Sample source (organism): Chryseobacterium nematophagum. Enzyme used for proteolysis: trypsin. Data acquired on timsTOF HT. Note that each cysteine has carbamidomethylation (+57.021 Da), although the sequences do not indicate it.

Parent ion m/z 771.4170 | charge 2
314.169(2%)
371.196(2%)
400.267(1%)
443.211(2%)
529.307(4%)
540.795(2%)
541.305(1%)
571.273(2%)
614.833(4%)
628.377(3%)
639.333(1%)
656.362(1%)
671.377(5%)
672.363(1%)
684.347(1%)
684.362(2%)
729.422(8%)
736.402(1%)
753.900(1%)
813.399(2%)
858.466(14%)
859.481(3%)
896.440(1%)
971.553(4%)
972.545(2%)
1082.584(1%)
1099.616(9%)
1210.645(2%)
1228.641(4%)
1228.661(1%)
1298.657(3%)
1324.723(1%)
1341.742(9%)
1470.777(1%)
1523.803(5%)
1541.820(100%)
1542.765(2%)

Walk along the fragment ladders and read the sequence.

Converting the precursor at m/z 771.4170 (2+) to neutral mass gives 1540.819 Da.

y ladder, starting at 19.018 for water plus a proton, read from the C-terminus:
y 400.267: +381.249 = a gap, left open
y 529.307: +129.040 = E
y 628.377: +99.070 = V
y 729.422: +101.045 = T
y 858.466: +129.044 = E
y 971.553: +113.087 = L/I
y 1099.616: +128.063 = Q
y 1228.661: +129.045 = E
y 1341.742: +113.081 = L/I
y 1470.777: +129.035 = E
Step from the last y ion to MH+: 71.05 = A

Take a proton (1.007) as the start and read the b series from the N-terminus:
b 314.169: +313.162 = a gap, left open
b 443.211: +129.042 = E
b 571.273: +128.062 = Q
b 684.362: +113.089 = L/I
b 813.399: +129.037 = E
b 1298.657: +485.258 = a gap, left open
Delta mass, final b ion to full peptide (MH+ minus water): 225.16 = possibly K + P (order not shown)

Joining the ladders at b 1298.657 and y 400.267: 156.09 = R

Sequence with mass gaps: AELEQLETVER<225.16>. Each L may be isoleucine.

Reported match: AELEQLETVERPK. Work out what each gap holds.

The gap of 225.16 is PK, calculated 225.148.
The whole peptide comes to 1540.810 Da, against 1540.819 measured.

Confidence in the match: almost certain
Peaks accounted for: 314.17 is b3, 400.27 is y3, 443.21 is b4, 529.31 is y4, 541.31 is y9-H2O^2, 571.27 is b5, 614.83 is y10^2, 628.38 is y5, 656.36 is a6, 671.38 is y11^2, 684.36 is b6, 729.42 is y6, 813.40 is b7, 858.47 is y7, 896.44 is b8-H2O, 971.55 is y8, 1082.58 is y9-NH3, 1099.62 is y9, 1210.65 is y10-H2O, 1228.66 is y10, 1298.66 is b11, 1324.72 is y11-NH3, 1341.74 is y11, 1470.78 is y12, 1541.82 is precursor